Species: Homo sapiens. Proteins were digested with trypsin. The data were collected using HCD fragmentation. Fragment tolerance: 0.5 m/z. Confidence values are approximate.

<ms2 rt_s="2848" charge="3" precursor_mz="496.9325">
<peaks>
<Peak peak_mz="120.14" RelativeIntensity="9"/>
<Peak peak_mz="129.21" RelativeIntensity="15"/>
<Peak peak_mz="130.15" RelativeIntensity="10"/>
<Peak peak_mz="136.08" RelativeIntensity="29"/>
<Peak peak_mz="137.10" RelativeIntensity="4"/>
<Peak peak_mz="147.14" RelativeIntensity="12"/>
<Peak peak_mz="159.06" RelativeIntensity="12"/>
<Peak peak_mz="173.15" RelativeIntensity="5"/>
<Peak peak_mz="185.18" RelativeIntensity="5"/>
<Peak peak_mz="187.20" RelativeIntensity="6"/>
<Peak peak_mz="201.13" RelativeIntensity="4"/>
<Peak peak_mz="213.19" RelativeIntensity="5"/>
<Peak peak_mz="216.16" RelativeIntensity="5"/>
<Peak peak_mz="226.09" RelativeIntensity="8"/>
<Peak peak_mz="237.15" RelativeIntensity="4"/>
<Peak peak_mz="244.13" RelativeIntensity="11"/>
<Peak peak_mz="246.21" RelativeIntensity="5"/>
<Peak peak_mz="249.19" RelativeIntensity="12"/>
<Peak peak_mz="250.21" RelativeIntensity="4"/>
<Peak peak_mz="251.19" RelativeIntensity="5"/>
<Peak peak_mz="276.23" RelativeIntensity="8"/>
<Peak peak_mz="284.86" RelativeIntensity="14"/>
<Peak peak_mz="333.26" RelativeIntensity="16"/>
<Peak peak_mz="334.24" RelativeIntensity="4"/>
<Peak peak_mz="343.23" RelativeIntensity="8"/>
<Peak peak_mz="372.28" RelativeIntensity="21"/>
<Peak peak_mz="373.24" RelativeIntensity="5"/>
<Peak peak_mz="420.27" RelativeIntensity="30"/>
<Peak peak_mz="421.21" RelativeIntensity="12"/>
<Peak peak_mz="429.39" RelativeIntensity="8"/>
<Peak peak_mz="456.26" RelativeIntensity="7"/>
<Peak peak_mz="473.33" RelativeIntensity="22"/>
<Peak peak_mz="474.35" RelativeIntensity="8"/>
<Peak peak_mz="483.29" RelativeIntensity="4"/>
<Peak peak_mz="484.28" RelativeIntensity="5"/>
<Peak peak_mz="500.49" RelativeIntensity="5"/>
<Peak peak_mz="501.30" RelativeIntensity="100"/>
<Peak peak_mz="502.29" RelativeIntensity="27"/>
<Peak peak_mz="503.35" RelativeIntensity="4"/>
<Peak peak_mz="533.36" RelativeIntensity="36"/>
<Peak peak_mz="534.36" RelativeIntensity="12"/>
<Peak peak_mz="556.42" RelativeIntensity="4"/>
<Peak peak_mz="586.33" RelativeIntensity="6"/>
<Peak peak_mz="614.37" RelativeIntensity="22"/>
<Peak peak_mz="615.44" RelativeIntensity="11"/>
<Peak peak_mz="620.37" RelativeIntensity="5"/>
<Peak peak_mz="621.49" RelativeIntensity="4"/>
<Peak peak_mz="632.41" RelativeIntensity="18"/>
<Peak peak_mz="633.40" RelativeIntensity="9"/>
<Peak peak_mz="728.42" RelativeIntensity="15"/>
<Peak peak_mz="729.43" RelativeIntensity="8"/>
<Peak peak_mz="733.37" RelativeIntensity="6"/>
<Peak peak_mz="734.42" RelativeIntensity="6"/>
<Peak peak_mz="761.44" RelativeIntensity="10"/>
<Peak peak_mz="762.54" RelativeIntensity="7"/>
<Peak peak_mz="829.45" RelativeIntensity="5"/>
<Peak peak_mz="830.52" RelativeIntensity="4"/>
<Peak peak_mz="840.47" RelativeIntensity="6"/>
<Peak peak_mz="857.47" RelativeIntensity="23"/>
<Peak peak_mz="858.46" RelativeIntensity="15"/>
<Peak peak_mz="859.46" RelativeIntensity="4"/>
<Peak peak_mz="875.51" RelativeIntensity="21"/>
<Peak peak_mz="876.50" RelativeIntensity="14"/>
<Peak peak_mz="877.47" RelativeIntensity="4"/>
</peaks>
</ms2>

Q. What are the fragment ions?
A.
m/z 147.14: y1
m/z 333.26: y2
m/z 420.27: y3
m/z 533.36: y4
m/z 632.41: y5
m/z 761.44: y6
m/z 875.51: y7
m/z 372.28: b3
m/z 501.30: b4
m/z 251.19: b4++
m/z 614.37: b5
m/z 728.42: b6
m/z 857.47: b7
m/z 483.29: b4-H2O
m/z 484.28: b4-NH3
m/z 840.47: b7-NH3
m/z 129.21: a1
m/z 473.33: a4
m/z 586.33: a5
m/z 429.39: b7++ or y7-H2O++
m/z 159.06: W immonium
m/z 373.24: b3 isotope
m/z 421.21: y3 isotope
m/z 502.29: b4 isotope
m/z 534.36: y4 isotope
m/z 633.40: y5 isotope
m/z 729.43: b6 isotope
m/z 858.46: b7 isotope
m/z 876.50: y7 isotope

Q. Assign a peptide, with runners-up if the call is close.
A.
- RTNEINEVLSWK - 0.99

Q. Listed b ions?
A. b3, b4, b5, b6 and b7.